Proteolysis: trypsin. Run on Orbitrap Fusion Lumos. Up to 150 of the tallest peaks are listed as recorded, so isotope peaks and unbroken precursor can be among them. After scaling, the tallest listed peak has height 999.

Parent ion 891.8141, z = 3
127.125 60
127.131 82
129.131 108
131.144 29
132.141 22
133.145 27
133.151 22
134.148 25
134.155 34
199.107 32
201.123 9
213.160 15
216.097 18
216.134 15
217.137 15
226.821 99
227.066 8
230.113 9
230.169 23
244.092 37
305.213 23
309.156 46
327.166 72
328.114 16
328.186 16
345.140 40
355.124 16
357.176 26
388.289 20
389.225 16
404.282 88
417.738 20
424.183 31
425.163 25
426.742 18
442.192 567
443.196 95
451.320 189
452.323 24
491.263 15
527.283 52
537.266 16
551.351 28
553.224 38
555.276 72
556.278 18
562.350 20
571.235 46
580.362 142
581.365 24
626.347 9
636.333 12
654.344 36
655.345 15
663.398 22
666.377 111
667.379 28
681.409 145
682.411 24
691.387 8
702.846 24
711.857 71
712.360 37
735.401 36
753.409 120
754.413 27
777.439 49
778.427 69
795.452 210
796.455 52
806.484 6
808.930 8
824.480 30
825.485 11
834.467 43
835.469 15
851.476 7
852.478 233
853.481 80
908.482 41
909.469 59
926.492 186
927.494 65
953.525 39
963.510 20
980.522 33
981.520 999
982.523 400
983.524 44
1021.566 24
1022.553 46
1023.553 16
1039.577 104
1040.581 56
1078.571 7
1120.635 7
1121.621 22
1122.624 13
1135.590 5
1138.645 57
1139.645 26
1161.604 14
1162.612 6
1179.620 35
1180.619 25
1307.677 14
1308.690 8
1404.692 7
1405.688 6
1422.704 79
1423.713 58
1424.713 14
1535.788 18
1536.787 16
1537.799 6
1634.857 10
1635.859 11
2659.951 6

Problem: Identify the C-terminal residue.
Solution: K = lysine.

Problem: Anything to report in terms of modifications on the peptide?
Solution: Yes. What should be reported: a TMTpro tag on the N-terminus and a TMTpro tag on K18.

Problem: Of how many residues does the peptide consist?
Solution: 18 residues long.

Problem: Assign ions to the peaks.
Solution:
mz,ion
127.125,tag reporter
127.131,tag reporter
129.131,tag reporter
131.144,tag reporter
132.141,tag reporter
133.145,tag reporter
133.151,tag reporter
134.148,tag reporter
134.155,tag reporter
199.107,int PT
213.160,int IV
216.097,int NT
230.113,int TQ
244.092,int QD
305.213,intact tag
309.156,int PTQ-H2O
327.166,int PTQ
328.186,int DIV
345.140,int TQD
357.176,int QDI
389.225,y4-H2O++
404.282,b1+
442.192,int PTQD
443.196,int PTQD isotope
451.320,y1+
452.323,y1+ isotope
551.351,b2+
555.276,int PTQDI
556.278,int PTQDI isotope
562.350,y2-H2O+
580.362,y2+
581.365,y2+ isotope
654.344,int PTQDIV
655.345,int PTQDIV isotope
663.398,y3-H2O+
666.377,b3+
667.379,b3+ isotope
681.409,y3+
682.411,y3+ isotope
735.401,b4-H2O+
753.409,b4+
754.413,b4+ isotope
777.439,y4-H2O+
778.427,y4-NH3+
795.452,y4+
796.455,y4+ isotope
824.480,a5+
825.485,a5+ isotope
834.467,b5-H2O+
835.469,b5-H2O+ isotope
852.478,b5+
853.481,b5+ isotope
908.482,y5-H2O+
909.469,y5-NH3+
926.492,y5+
927.494,y5+ isotope
953.525,a6+
963.510,b6-H2O+
981.520,b6+
982.523,b6+ isotope
983.524,b6+ 2nd isotope
1021.566,y6-H2O+
1022.553,y6-NH3+
1023.553,y6-NH3+ isotope
1039.577,y6+
1040.581,y6+ isotope
1078.571,b7+
1120.635,y7-H2O+
1121.621,y7-NH3+
1122.624,y7-NH3+ isotope
1138.645,y7+
1139.645,y7+ isotope
1161.604,b8-H2O+
1162.612,b8-H2O+ isotope
1179.620,b8+
1180.619,b8+ isotope
1307.677,b9+
1308.690,b9+ isotope
1404.692,b10-H2O+
1405.688,b10-H2O+ isotope
1422.704,b10+
1423.713,b10+ isotope
1424.713,b10+ 2nd isotope
1535.788,b11+
1536.787,b11+ isotope
1537.799,b11+ 2nd isotope
1634.857,b12+
1635.859,b12+ isotope

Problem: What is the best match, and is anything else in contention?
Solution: [TMTpro]-VFDSVEPTQDIVIMNTEK[TMTpro]
ID confidence: firm

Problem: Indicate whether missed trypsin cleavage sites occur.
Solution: No missed cleavages.

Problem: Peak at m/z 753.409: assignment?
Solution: That's b4+ at m/z 753.409, in other words the first 4 residues (VFDS), charge 1+.

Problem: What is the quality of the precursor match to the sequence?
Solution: The theoretical m/z is 891.8149, which gives an error of -0.9 ppm.

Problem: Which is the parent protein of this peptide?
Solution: EfeO-type cupredoxin-like domain-containing protein (Bd0792, Q6MPQ5), residues 44 to 61.